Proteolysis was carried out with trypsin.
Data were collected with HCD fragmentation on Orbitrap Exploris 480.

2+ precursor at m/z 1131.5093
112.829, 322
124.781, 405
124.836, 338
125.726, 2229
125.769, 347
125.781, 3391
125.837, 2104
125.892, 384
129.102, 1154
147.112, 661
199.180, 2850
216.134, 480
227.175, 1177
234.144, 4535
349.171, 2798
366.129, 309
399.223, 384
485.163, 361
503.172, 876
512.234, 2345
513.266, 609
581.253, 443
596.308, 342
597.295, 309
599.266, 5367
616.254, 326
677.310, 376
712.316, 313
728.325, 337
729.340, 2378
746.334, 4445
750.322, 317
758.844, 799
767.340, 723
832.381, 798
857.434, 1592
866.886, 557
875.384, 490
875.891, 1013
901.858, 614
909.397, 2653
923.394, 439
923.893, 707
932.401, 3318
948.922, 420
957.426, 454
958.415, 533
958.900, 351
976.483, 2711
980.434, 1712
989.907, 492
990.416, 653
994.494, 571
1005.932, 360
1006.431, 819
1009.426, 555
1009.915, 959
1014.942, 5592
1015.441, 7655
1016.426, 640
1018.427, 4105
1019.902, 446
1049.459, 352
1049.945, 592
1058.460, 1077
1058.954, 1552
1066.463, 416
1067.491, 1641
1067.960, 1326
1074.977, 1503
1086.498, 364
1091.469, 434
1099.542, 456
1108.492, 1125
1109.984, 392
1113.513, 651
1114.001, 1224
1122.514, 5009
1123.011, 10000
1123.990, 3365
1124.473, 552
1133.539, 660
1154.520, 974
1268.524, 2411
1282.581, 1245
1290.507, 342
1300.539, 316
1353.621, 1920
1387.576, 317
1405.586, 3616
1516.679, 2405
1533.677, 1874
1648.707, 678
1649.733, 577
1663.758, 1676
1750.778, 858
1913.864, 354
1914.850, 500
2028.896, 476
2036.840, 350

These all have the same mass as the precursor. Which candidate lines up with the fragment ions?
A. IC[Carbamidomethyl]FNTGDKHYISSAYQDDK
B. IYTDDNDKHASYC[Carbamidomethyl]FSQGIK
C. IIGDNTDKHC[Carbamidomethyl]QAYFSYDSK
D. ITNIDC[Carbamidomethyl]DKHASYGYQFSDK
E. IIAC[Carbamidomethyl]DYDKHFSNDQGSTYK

C; IIGDNTDKHC[Carbamidomethyl]QAYFSYDSK.

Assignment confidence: 99%
Explained peaks: 147.112 = y1+, 234.144 = y2+, 349.171 = y3+, 512.234 = y4+, 599.266 = y5+, 746.334 = y6+, 909.397 = y7+, 980.434 = y8+, 1108.492 = y9+, 1268.524 = y10+, 1405.586 = y11+, 1533.677 = y12+, 767.340 = y12++, 1648.707 = y13+, 875.384 = y14++, 932.401 = y15++, 989.907 = y16++, 1018.427 = y17++, 227.175 = b2+, 399.223 = b4+, 513.266 = b5+, 729.340 = b7+, 857.434 = b8+, 994.494 = b9+, 1154.520 = b10+, 1282.581 = b11+, 1353.621 = b12+, 677.310 = b12++, 1516.679 = b13+, 758.844 = b13++, 1663.758 = b14+, 832.381 = b14++, 1750.778 = b15+, 875.891 = b15++, 957.426 = b16++, 1014.942 = b17++, 1058.460 = b18++, 129.102 = y1-H2O+, 216.134 = y2-H2O+, 581.253 = y5-H2O+, 728.325 = y6-H2O+, 1091.469 = y9-NH3+, 1387.576 = y11-H2O+, 923.394 = y15-H2O++, 923.893 = y15-NH3++, 1009.426 = y17-H2O++, 1009.915 = y17-NH3++, 596.308 = b6-H2O+, 712.316 = b7-NH3+, 976.483 = b9-H2O+, 866.886 = b15-H2O++, 1005.932 = b17-H2O++, 1006.431 = b17-NH3++, 1049.459 = b18-H2O++, 1049.945 = b18-NH3++, 199.180 = a2+, 366.129 = internal SYD, 990.416 = y16++ iso1, 1015.441 = b17++ iso1, 1058.954 = b18++ iso1